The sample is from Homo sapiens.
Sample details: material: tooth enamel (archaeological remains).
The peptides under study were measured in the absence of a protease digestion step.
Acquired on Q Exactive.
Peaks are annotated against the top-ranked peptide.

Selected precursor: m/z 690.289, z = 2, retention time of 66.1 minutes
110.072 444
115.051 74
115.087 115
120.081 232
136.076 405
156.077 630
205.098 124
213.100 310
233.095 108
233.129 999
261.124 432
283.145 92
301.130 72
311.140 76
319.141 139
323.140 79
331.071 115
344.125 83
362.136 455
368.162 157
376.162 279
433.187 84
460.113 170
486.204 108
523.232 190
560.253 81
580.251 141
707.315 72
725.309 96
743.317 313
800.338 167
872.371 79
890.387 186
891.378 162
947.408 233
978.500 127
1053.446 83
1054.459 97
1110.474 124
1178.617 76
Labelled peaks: b_2 115.051, imm. F 120.081, imm. Y 136.076, b_4-H2O 301.130, b_4 319.141, b_5 376.162, b_6 433.187, y_9 743.317, y_10 890.387, y_11 947.408
Likeliest peptide: GGFGGGGFGGGGYGGGY-(-0.98)
Estimated confidence: 85%
Other candidates: anything else 15%
Mods: amidation on the C-terminus
Theoretical neutral mass: 1378.5691 Da
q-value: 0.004
Neutral mass: 1378.563 Da
Order taken from the database: F3-G4, G9-Y17